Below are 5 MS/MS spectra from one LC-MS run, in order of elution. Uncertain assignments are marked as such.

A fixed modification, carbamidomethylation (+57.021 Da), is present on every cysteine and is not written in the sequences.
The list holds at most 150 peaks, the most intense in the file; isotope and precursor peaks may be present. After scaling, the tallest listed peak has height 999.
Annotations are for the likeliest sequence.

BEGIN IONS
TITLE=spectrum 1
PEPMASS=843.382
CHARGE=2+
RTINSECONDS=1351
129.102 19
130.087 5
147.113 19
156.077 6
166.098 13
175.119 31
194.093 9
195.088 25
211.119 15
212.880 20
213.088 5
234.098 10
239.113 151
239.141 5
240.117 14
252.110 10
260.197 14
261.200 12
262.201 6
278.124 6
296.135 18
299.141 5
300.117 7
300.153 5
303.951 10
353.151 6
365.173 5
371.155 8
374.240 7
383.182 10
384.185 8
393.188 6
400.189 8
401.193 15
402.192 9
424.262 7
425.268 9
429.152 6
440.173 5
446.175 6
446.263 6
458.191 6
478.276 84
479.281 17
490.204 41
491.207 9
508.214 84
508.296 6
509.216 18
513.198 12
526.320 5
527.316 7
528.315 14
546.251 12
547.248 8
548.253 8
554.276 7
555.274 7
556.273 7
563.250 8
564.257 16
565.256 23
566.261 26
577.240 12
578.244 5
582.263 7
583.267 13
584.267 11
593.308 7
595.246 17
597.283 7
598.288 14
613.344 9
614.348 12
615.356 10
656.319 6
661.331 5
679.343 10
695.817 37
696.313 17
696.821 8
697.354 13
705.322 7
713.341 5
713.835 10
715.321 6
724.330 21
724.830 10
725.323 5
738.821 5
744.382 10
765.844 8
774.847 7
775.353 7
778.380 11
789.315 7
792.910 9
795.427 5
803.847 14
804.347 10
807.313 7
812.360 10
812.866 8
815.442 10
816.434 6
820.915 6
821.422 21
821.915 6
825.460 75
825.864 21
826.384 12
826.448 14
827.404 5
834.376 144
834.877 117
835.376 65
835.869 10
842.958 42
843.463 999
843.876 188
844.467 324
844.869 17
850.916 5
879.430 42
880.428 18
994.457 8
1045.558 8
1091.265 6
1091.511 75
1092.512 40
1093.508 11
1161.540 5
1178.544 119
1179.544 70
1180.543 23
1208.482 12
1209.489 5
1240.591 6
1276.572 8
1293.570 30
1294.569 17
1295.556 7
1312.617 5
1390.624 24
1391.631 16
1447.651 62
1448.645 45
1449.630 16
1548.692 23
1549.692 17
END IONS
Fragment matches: 175.12 -> y1 | 478.28 -> y4 | 593.31 -> y5 | 778.38 -> y7 | 879.43 -> y8 | 994.46 -> y9 | 1091.51 -> y10 | 1178.54 -> y11 | 1293.57 -> y12 | 1390.62 -> y13 | 695.82 -> y13++ | 1447.65 -> y14 | 724.33 -> y14++ | 1548.69 -> y15 | 774.85 -> y15++ | 239.11 -> b2 | 296.14 -> b3 | 393.19 -> b4 | 508.21 -> b5 | 595.25 -> b6 | 490.20 -> b10++ | 1208.48 -> b12 | 715.32 -> y14-H2O++ | 765.84 -> y15-H2O++ | 278.12 -> b3-H2O | 577.24 -> b6-H2O | 789.32 -> b8-H2O | 446.18 -> b9-NH3++ | 211.12 -> a2 | 834.38 -> parent-H2O++ | 213.09 -> int. PN[Deamidated] | 300.12 -> int. PN[Deamidated]S | 371.16 -> int. TGPN[Deamidated] | 240.12 -> b2 iso1 | 479.28 -> y4 iso1 | 509.22 -> b5 iso1 | 578.24 -> b6-H2O iso1 | 696.31 -> y13++ iso1 | 696.82 -> y13++ iso2 | 724.83 -> y14++ iso1 | 775.35 -> y15++ iso1 | 834.88 -> parent-H2O++ iso1 | 835.38 -> parent-H2O++ iso2 | 880.43 -> y8 iso1 | 1092.51 -> y10 iso1 | 1093.51 -> y10 iso2 | 1179.54 -> y11 iso1 | 1180.54 -> y11 iso2 | 1209.49 -> b12 iso1 | 1294.57 -> y12 iso1 | 1391.63 -> y13 iso1 | 1448.65 -> y14 iso1 | 1549.69 -> y15 iso1
Peptide matches:
#1 HTGPN[Deamidated]SPDTANDGFVR (0.99)
Theoretical neutral mass: 1684.7441 Da | Measured neutral mass: 1684.749 Da

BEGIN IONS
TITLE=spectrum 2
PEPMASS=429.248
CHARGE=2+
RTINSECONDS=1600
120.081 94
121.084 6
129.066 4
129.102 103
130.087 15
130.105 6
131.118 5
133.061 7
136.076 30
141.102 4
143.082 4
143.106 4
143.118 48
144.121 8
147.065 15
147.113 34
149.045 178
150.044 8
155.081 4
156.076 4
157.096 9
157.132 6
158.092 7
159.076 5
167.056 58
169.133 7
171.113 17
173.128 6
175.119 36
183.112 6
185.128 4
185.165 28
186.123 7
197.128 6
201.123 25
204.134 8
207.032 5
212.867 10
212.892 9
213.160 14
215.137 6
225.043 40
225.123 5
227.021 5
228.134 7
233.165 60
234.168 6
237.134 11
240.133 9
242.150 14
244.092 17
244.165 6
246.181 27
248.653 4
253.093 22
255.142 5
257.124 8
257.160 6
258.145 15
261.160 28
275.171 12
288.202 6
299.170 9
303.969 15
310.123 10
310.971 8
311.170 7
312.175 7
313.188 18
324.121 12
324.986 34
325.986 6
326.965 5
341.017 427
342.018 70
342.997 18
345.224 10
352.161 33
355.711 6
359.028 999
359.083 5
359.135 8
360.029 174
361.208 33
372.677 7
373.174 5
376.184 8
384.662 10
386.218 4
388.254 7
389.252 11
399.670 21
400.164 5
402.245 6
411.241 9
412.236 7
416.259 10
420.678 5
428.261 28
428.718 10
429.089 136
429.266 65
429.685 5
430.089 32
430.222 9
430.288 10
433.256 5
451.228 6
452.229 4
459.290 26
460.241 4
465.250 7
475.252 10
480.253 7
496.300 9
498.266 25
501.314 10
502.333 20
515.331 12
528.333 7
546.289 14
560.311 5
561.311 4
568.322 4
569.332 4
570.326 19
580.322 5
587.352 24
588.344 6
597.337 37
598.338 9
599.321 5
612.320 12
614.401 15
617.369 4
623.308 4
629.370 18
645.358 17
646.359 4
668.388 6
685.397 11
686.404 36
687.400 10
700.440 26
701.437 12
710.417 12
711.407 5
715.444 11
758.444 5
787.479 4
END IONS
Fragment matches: 147.11 -> y1 | 246.18 -> y2 | 361.21 -> y3 | 498.27 -> y4 | 597.34 -> y5 | 299.17 -> y5++ | 710.42 -> y6 | 355.71 -> y6++ | 261.16 -> b2 | 612.32 -> b5 | 129.10 -> y1-H2O | 130.09 -> y1-NH3 | 480.25 -> y4-H2O | 233.17 -> a2 | 120.08 -> imm. F | 121.08 -> imm. F iso1 | 130.11 -> y1-H2O iso1 | 234.17 -> a2 iso1 | 598.34 -> y5 iso1
Peptide matches:
#1 FLVHN[Deamidated]VK (0.90)
Theoretical neutral mass: 856.4807 Da | Protein: Large ribosomal subunit protein eL32 (RPL32, P62910) | Location: 77-83 | Organism: Homo sapiens | Measured neutral mass: 856.481 Da

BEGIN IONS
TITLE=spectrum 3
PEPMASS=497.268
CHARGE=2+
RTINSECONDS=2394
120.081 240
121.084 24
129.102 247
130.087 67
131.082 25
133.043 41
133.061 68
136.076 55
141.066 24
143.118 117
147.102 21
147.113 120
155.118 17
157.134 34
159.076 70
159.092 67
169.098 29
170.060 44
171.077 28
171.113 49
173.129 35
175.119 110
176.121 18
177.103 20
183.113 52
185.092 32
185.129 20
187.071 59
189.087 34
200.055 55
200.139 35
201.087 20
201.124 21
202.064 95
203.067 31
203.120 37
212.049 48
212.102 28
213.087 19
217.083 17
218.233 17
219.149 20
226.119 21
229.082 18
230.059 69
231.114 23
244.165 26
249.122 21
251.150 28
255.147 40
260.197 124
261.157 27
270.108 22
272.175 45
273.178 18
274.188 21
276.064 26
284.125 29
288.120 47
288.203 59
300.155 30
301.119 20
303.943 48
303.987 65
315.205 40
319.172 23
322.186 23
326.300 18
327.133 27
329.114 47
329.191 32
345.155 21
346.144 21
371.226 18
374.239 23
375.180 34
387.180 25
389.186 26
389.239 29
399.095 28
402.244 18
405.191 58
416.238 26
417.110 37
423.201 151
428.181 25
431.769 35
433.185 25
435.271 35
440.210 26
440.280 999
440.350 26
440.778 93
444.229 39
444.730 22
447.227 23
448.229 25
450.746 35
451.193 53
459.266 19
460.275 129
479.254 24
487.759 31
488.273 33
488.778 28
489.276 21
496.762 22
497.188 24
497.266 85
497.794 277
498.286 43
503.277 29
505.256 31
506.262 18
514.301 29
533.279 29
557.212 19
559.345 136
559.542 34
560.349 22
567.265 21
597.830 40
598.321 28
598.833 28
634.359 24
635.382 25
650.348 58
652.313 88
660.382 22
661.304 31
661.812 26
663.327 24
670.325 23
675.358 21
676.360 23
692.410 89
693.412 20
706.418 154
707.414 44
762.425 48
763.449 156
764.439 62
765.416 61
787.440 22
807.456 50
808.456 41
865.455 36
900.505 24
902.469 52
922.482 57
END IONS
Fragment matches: 147.11 -> y1 | 260.20 -> y2 | 389.24 -> y3 | 460.28 -> y4 | 559.35 -> y5 | 706.42 -> y6 | 807.46 -> y7 | 922.48 -> y8 | 187.07 -> b2 | 288.12 -> b3 | 129.10 -> y1-H2O | 130.09 -> y1-NH3 | 371.23 -> y3-H2O | 270.11 -> b3-H2O | 159.08 -> a2 | 497.27 -> parent++ | 300.16 -> int. VAE | 447.23 -> int. FVAE | 120.08 -> imm. F | 121.08 -> imm. F iso1 | 560.35 -> y5 iso1 | 808.46 -> y7 iso1
Peptide matches:
#1 AN[Deamidated]TFVAELK (0.99)
Theoretical neutral mass: 992.5179 Da | Protein: Malate dehydrogenase, mitochondrial (MDH2, P40926) | Location: 177-185 | Organism: Homo sapiens | Measured neutral mass: 992.521 Da

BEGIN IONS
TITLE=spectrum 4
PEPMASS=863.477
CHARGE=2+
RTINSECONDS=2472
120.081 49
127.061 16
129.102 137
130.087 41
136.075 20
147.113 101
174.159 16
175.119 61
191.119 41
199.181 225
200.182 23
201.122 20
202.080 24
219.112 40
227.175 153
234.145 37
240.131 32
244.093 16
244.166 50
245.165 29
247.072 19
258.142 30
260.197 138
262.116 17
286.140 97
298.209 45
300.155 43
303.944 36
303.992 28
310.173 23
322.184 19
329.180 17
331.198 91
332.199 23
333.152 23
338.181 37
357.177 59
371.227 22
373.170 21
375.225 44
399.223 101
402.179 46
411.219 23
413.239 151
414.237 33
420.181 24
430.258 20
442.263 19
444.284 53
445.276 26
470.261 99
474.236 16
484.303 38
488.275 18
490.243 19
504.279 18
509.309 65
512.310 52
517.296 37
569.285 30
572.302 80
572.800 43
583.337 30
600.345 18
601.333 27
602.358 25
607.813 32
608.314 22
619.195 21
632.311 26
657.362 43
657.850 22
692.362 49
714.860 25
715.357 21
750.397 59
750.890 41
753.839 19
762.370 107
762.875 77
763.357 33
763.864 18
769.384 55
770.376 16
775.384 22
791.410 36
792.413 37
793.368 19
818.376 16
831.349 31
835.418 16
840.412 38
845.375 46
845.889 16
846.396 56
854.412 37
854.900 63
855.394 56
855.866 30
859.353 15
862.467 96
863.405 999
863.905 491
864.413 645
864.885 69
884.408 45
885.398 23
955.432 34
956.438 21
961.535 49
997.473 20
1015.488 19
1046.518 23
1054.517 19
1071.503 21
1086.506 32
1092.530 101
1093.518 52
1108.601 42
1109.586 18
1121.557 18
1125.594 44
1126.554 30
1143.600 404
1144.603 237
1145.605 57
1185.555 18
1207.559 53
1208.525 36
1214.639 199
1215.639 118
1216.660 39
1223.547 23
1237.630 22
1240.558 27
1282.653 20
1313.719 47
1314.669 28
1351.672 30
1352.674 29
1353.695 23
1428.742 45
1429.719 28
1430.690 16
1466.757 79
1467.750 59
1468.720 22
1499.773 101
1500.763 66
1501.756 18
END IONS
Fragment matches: 147.11 -> y1 | 260.20 -> y2 | 375.23 -> y3 | 490.24 -> y4 | 775.38 -> y6 | 1143.60 -> y10 | 572.30 -> y10++ | 1214.64 -> y11 | 607.81 -> y11++ | 1313.72 -> y12 | 657.36 -> y12++ | 1428.74 -> y13 | 714.86 -> y13++ | 1499.77 -> y14 | 750.40 -> y14++ | 227.18 -> b2 | 298.21 -> b3 | 413.24 -> b4 | 512.31 -> b5 | 583.34 -> b6 | 1466.76 -> b14 | 129.10 -> y1-H2O | 130.09 -> y1-NH3 | 1125.59 -> y10-H2O | 1126.55 -> y10-NH3 | 199.18 -> a2 | 286.14 -> int. ADV | 300.16 -> int. IAD | 357.18 -> int. ADVA | 399.22 -> int. IADV | 200.18 -> a2 iso1 | 572.80 -> y10++ iso1 | 608.31 -> y11++ iso1 | 715.36 -> y13++ iso1 | 1144.60 -> y10 iso1 | 1145.61 -> y10 iso2 | 1215.64 -> y11 iso1 | 1467.75 -> b14 iso1
Peptide matches:
#1 LIADVAPSAIREN[Deamidated]DIK (0.90)
Theoretical neutral mass: 1724.9309 Da | Protein: Flap endonuclease 1 (FEN1, P39748) | Location: 9-24 | Organism: Homo sapiens | Measured neutral mass: 1724.939 Da

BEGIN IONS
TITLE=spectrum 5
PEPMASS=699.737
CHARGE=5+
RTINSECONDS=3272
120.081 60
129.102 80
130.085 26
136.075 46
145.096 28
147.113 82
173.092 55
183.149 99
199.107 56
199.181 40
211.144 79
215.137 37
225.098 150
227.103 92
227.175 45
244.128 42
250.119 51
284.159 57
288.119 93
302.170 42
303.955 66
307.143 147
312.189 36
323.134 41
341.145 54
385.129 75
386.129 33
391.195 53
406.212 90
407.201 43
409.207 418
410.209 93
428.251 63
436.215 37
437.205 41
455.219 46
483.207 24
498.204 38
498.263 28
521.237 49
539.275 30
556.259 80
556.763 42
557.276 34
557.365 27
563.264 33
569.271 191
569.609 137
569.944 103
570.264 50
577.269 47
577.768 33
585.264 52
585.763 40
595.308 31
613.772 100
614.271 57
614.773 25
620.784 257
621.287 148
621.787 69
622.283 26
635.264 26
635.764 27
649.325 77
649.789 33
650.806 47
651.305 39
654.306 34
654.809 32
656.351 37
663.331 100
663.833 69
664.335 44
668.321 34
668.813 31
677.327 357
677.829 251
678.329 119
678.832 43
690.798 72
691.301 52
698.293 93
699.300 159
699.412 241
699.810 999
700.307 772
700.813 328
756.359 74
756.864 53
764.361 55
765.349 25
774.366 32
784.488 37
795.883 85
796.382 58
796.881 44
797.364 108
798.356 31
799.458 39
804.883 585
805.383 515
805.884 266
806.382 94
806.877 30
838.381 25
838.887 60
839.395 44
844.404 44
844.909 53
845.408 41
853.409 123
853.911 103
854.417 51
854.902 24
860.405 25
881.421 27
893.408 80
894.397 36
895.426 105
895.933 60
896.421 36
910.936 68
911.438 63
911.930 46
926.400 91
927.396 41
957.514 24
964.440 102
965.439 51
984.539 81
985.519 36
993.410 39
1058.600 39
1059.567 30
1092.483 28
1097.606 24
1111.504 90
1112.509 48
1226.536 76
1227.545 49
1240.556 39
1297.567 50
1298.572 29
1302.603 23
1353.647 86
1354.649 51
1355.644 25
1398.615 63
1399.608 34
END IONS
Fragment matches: 147.11 -> y1 | 307.14 -> y2 | 406.21 -> y3 | 521.24 -> y4 | 649.33 -> y5 | 764.36 -> y6 | 893.41 -> y7 | 964.44 -> y8 | 1111.50 -> y9 | 556.26 -> y9++ | 1226.54 -> y10 | 613.77 -> y10++ | 1297.57 -> y11 | 1398.62 -> y12 | 756.36 -> y13++ | 804.88 -> y14++ | 853.41 -> y15++ | 569.27 -> y15+++ | 225.10 -> b2 | 385.13 -> b3 | 498.20 -> b4 | 797.36 -> b7 | 926.40 -> b8 | 585.26 -> b10++ | 1240.56 -> b11 | 620.78 -> b11++ | 1353.65 -> b12 | 677.33 -> b12++ | 838.89 -> b15++ | 895.43 -> b16++ | 844.40 -> b23+++ | 129.10 -> y1-H2O | 130.09 -> y1-NH3 | 690.80 -> y12-H2O++ | 795.88 -> y14-H2O++ | 844.91 -> y15-NH3++ | 668.32 -> b12-H2O++ | 668.81 -> b12-NH3++ | 145.10 -> int. TA-CO | 173.09 -> int. TA | 183.15 -> int. IP-CO | 199.11 -> int. PE-CO | 211.14 -> int. IP | 215.14 -> int. LT | 227.10 -> int. PE | 244.13 -> int. KD | 288.12 -> int. TAD | 312.19 -> int. PLT | 428.25 -> int. KDAI | 437.21 -> int. IPEN[Ammonia-loss] | 595.31 -> int. PPLTAD | 120.08 -> imm. F | 386.13 -> b3 iso1 | 556.76 -> y9++ iso1 | 569.61 -> y15+++ iso1 | 569.94 -> y15+++ iso2 | 585.76 -> b10++ iso1 | 614.27 -> y10++ iso1 | 614.77 -> y10++ iso2 | 621.29 -> b11++ iso1 | 621.79 -> b11++ iso2 | 677.83 -> b12++ iso1 | 678.33 -> b12++ iso2 | 678.83 -> b12++ iso3 | 691.30 -> y12-H2O++ iso1 | 756.86 -> y13++ iso1 | 796.38 -> y14-H2O++ iso1 | 796.88 -> y14-H2O++ iso2 | 805.38 -> y14++ iso1 | 805.88 -> y14++ iso2 | 806.38 -> y14++ iso3 | 839.40 -> b15++ iso1 | 845.41 -> y15-NH3++ iso1 | 853.91 -> y15++ iso1 | 854.42 -> y15++ iso2 | 895.93 -> b16++ iso1 | 927.40 -> b8 iso1 | 965.44 -> y8 iso1 | 1112.51 -> y9 iso1 | 1227.55 -> y10 iso1 | 1298.57 -> y11 iso1 | 1354.65 -> b12 iso1 | 1355.64 -> b12 iso2 | 1399.61 -> y12 iso1
Peptide matches:
#1 SHCIAEVEKDAIPEN[Ammonia-loss]LPPLTADFAEDKDVCK (0.70)
#2 other (0.30)
Measured neutral mass: 3493.649 Da

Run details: Taxonomy: Homo sapiens. Recorded for this sample: strain: RD cell line; EV-A71 strain H; material: cells; medium: DMEM with 2% FBS; treatment: EV-A71 infection + vehicle (PBS); dose: MOI 0.01; time: 24 h. Peptides were generated by digestion with trypsin. Fragmentation was carried out by HCD, with Q Exactive HF as the instrument.